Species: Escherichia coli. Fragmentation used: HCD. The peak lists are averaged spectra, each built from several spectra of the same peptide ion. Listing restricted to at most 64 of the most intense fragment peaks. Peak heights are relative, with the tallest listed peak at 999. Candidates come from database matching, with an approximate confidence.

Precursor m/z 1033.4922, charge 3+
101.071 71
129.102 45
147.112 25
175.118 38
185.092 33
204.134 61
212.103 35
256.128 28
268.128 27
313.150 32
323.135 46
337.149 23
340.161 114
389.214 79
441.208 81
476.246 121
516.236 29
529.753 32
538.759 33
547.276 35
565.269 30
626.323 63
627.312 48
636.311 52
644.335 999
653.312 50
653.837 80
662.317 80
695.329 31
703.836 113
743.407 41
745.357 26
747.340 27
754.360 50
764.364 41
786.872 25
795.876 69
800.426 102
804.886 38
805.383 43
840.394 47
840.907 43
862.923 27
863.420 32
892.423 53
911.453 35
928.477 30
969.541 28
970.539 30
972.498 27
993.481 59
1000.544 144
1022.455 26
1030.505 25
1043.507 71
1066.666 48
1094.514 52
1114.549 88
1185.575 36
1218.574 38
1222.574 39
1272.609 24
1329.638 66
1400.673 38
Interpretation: NPQPQAQQTTQ[Deamidated]TTTTAAGSAADQGVPASGQGK
ID confidence: confident
Molecular formula: C125H204N40O52
Theoretical neutral mass: 3097.4548 Da
Cleavages seen: 24 of 31
Ions assigned: 101.071 (Q immonium), 129.102 (y1-H2O), 147.112 (y1), 204.134 (y2), 212.103 (b2), 256.128 (internal PAS), 313.150 (internal PASG), 323.135 (b3-NH3), 340.161 (b3), 389.214 (y4), 441.208 (internal PASGQ), 476.246 (y5), 547.276 (y6), 565.269 (b5), 626.323 (y7-H2O), 627.312 (y7-NH3), 636.311 (b6), 644.335 (y7), 743.407 (y8), 747.340 (b7-NH3), 764.364 (b7), 786.872 (y18^2+), 800.426 (y9), 892.423 (b8), 911.453 (y10-NH3), 928.477 (y10), 993.481 (b9), 1043.507 (y11), 1094.514 (b10), 1114.549 (y12), 1185.575 (y13), 1272.609 (y14), 1329.638 (y15), 1400.673 (y16)